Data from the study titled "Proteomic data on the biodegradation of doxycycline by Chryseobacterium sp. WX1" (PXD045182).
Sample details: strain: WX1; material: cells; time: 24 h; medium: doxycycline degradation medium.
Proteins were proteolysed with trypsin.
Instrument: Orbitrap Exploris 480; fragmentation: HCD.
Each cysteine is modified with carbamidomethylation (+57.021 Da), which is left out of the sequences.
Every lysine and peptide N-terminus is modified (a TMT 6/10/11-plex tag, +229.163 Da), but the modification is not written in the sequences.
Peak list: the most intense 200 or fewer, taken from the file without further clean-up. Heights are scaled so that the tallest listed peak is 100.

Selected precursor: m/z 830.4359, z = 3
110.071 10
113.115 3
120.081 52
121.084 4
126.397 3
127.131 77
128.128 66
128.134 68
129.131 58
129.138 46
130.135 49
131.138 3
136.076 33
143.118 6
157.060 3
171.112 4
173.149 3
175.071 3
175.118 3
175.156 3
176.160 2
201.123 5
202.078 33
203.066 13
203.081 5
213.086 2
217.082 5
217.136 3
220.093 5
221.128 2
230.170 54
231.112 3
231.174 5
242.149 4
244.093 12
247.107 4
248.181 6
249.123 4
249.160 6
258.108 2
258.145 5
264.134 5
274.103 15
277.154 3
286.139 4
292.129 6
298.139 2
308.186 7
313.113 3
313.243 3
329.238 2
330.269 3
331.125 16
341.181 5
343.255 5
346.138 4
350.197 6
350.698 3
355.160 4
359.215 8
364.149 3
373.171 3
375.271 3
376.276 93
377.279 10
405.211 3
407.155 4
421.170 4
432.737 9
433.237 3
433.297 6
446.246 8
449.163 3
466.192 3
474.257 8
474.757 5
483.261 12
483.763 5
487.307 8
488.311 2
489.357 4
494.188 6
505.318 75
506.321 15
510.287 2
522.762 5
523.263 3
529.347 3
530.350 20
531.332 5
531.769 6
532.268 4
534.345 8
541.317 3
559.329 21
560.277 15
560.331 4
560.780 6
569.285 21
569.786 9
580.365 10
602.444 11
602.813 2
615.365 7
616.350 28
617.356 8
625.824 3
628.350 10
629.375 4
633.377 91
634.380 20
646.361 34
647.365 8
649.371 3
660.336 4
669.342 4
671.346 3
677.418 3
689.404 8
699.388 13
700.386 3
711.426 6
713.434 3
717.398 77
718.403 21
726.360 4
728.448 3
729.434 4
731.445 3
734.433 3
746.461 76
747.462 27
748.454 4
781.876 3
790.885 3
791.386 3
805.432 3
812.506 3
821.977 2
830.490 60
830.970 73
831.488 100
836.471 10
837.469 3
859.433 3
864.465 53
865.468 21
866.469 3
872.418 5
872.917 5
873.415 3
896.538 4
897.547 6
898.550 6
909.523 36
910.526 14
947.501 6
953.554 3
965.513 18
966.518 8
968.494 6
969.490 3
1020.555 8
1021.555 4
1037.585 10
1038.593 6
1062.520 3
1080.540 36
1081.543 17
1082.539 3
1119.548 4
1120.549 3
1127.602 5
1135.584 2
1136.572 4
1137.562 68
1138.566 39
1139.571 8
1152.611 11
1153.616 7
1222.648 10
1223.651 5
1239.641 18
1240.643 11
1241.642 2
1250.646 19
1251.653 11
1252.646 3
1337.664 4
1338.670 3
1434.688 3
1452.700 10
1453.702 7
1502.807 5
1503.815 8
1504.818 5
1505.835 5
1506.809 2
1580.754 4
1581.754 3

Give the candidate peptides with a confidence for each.
ESLSAFTN[+0.9840]GLSDQYLQEK (fairly high, 90%)

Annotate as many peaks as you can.
376.276,y1
505.318,y2
633.377,y3
746.461,y4
909.523,y5
1037.585,y6
1152.611,y7
1239.641,y8
359.215,b1
446.246,b2
559.329,b3
646.361,b4
717.398,b5
864.465,b6
965.513,b7
1080.540,b8
1137.562,b9
1250.646,b10
1452.700,b12
1580.754,b13
487.307,y2-18
615.365,y3-18
616.350,y3-17
308.186,y3-18(2+)
728.448,y4-18
729.434,y4-17
1020.555,y6-17
510.287,y6-18(2+)
1135.584,y7-17
541.317,b3-18
628.350,b4-18
699.388,b5-18
947.501,b7-18
1062.520,b8-18
1119.548,b9-18
1434.688,b12-18
531.332,a3
689.404,a5
836.471,a6
1222.648,a10
143.118,internal-GL-28
171.112,internal-GL
175.071,internal-SD-28
201.123,internal-SL
203.066,internal-SD
217.082,internal-TN[+0.9840]
221.128,internal-FT-28
231.112,internal-FT-18
242.149,internal-LQ
244.093,internal-DQ
249.123,internal-FT
249.160,internal-YL-28
258.108,internal-QE
258.145,internal-GLS
264.134,internal-QY-28
274.103,internal-TN[+0.9840]G
277.154,internal-YL
286.139,internal-N[+0.9840]GL
292.129,internal-QY
313.113,internal-SDQ-18
331.125,internal-SDQ
346.138,internal-FTN[+0.9840]-18
364.149,internal-FTN[+0.9840]
373.171,internal-N[+0.9840]GLS
405.211,internal-QYL
407.155,internal-DQY
421.170,internal-FTN[+0.9840]G
494.188,internal-SDQY
120.081,immonium F
136.076,immonium Y
230.170,tag ion
127.131,tag reporter
128.128,tag reporter
128.134,tag reporter
129.131,tag reporter
129.138,tag reporter
130.135,tag reporter
131.138,tag reporter
121.084,immonium F iso1
231.174,tag ion iso1
377.279,y1 iso1
488.311,y2-18 iso1
506.321,y2 iso1
560.331,b3 iso1
617.356,y3-17 iso1
634.380,y3 iso1
647.365,b4 iso1
700.386,b5-18 iso1
718.403,b5 iso1
747.462,y4 iso1
837.469,a6 iso1
865.468,b6 iso1
866.469,b6 iso2
910.526,y5 iso1
966.518,b7 iso1
1021.555,y6-17 iso1
1038.593,y6 iso1
1081.543,b8 iso1
1082.539,b8 iso2
1120.549,b9-18 iso1
1138.566,b9 iso1
1139.571,b9 iso2
1153.616,y7 iso1
1223.651,a10 iso1
1240.643,y8 iso1
1241.642,y8 iso2
1251.653,b10 iso1
1252.646,b10 iso2
1453.702,b12 iso1
1581.754,b13 iso1

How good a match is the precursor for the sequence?
The computed m/z is 830.4319; the error is therefore +4.8 ppm.

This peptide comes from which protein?
Phosphoribosyl-ATP pyrophosphatase (EG352_02275, A0A3G5Z4B4, Chryseobacterium indologenes), residues 36 to 53; number of other genes with the same peptide: 1.

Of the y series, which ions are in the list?
y1, y2, y3, y4, y5, y6, y7 and y8.